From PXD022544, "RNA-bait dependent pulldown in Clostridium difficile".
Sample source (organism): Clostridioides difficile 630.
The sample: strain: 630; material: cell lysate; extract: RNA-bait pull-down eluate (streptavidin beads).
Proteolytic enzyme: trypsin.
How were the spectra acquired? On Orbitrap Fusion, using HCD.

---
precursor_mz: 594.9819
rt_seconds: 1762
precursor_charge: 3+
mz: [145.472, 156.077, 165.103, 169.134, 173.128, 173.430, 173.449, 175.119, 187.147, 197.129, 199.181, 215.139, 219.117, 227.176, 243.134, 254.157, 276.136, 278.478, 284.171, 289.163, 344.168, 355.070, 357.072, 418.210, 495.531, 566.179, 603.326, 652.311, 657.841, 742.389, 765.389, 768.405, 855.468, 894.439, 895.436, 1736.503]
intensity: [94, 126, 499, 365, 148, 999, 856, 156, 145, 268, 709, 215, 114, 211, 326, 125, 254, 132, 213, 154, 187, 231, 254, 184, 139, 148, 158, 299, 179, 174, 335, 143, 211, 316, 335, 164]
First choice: ILLEEYKELAYENR
Estimated confidence: 0.99
Formula: C81H127N19O26
Explained intensity: 28%
Bonds covered: 7 of 13
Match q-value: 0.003
Taxon: Clostridioides difficile
Measured neutral mass: 1781.924 Da
Fragment matches:
- 175.119: y1
- 289.163: y2
- 418.210: y3
- 652.311: y5
- 765.389: y6
- 894.439: y7
- 227.176: b2
- 199.181: a2
- 895.436: y7+i